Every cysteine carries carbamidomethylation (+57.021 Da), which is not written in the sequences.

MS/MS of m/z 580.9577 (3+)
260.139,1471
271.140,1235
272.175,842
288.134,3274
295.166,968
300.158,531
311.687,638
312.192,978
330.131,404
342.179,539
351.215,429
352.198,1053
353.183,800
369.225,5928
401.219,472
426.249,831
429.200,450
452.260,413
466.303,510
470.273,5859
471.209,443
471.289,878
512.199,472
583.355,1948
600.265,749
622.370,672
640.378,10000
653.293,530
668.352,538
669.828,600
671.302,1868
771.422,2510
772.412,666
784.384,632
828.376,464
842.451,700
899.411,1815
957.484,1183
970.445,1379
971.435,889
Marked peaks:
b3: 271.140
y2: 272.175
internal-ALD: 300.158
y6-H2O++: 311.687
internal-LTP: 312.192
internal-AEE: 330.131
b4: 342.179
y3-H2O: 351.215
y3-NH3: 352.198
y3: 369.225
internal-EALD: 429.200
y4-H2O: 452.260
y4: 470.273
y5: 583.355
b6: 600.265
y6-H2O: 622.370
y6: 640.378
b7-H2O: 653.293
b7: 671.302
y7: 771.422
b8: 784.384
y8: 842.451
b9: 899.411
y9: 957.484
b10: 970.445
Interpretation: AAQAEEALDAMGLTPPR, secure, 99%
Formula: C73H121N21O26S | Mass error: +0.0 ppm | Intensity explained: 77% | Bond coverage: 12 of 16 | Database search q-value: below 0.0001 | Organism: Myxococcus xanthus | Measured neutral mass: 1739.851 Da | Residues the ladder does not order: A1-Q3, P16-R17

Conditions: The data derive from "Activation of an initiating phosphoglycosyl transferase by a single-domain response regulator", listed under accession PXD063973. Organism: Myxococcus xanthus DK 1622. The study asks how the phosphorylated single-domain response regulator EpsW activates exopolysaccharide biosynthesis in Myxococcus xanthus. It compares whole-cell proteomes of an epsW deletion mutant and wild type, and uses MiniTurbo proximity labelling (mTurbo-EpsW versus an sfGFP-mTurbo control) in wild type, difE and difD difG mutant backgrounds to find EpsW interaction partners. Proteins were cut into peptides with trypsin. Note that the data were acquired on Orbitrap Exploris 480 with HCD fragmentation.